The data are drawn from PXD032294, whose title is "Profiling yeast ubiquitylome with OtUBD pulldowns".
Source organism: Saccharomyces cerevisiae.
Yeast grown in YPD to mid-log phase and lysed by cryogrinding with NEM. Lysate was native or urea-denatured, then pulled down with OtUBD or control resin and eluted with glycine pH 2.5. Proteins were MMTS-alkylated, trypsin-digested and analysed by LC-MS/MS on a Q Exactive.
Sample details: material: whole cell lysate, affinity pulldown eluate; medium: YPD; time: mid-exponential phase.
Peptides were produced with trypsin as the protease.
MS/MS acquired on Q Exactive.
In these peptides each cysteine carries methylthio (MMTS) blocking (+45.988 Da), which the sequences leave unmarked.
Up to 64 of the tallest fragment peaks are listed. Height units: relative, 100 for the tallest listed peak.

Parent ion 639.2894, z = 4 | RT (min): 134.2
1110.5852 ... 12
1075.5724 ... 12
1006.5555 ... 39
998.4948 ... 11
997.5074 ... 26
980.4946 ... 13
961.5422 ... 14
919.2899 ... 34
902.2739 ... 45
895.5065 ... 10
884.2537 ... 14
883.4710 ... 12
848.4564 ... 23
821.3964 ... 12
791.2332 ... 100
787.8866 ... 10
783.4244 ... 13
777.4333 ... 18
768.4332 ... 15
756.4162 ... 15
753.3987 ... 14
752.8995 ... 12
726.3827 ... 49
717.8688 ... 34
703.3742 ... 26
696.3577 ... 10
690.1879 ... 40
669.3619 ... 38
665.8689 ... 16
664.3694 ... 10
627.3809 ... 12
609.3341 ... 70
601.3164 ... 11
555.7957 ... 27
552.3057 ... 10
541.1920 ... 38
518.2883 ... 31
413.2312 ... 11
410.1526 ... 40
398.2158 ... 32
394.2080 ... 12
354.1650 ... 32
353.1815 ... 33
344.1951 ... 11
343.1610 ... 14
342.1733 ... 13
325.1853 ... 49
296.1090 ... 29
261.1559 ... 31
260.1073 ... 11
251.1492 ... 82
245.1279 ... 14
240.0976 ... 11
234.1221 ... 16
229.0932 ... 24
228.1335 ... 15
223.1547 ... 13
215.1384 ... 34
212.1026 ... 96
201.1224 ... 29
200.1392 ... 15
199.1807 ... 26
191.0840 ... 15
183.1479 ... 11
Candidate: IHFHKPFVPNISSMQTCMNCK
Probability: 0.99
Chemical formula: C110H172N30O28S6
Calculated monoisotopic mass: 2553.1282 Da
Intensity explained: 42%
Bonds covered: 13 of 20
Taxon: Saccharomyces cerevisiae
Stretches of unproven order: I1-H2, H4-V8, C20-K21
Peak assignments: 223.1547: a2, 251.1492: b2, 296.1090: y2, 325.1853: internal PNI, 344.1951: internal PFV, 398.2158: b3, 410.1526: y3, 541.1920: y4, 552.3057: b9++, 609.3341: b10++, 665.8689: b11++, 690.1879: y5, 752.8995: b13++, 753.3987: b13++ 13C, 791.2332: y6, 902.2739: y7-NH3, 919.2899: y7, 1006.5555: b8